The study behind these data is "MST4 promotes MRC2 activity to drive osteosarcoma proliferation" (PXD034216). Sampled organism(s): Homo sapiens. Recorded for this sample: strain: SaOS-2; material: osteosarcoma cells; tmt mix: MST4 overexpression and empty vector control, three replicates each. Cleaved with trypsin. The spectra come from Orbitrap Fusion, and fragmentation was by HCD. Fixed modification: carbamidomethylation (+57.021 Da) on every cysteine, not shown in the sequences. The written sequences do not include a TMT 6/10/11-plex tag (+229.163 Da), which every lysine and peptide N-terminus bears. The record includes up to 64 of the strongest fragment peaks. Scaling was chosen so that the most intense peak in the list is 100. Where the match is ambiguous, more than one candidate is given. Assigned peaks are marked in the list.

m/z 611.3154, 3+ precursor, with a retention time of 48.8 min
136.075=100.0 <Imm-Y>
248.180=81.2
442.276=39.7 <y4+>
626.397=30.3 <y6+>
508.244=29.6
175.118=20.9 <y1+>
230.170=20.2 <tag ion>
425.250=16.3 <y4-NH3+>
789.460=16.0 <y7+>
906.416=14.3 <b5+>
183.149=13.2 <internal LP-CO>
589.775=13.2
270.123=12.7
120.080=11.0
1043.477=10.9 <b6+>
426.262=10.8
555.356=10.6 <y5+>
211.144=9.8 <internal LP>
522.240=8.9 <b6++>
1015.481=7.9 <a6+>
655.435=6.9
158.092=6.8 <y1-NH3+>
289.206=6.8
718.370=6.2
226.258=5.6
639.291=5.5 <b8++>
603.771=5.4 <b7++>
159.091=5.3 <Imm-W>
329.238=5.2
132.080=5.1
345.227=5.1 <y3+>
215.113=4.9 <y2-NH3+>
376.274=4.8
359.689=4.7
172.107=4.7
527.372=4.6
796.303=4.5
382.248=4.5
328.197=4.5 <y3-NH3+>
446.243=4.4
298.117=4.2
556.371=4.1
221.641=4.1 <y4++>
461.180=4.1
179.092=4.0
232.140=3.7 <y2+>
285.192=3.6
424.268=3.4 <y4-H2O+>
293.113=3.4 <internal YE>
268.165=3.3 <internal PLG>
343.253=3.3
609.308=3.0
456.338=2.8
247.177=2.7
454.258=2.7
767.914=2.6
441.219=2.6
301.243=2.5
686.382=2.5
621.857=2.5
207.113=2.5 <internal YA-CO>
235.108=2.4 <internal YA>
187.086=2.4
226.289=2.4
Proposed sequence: Q[Ammonia-loss]WYESHYALPLGR, favoured
Observed mass: 1830.924 Da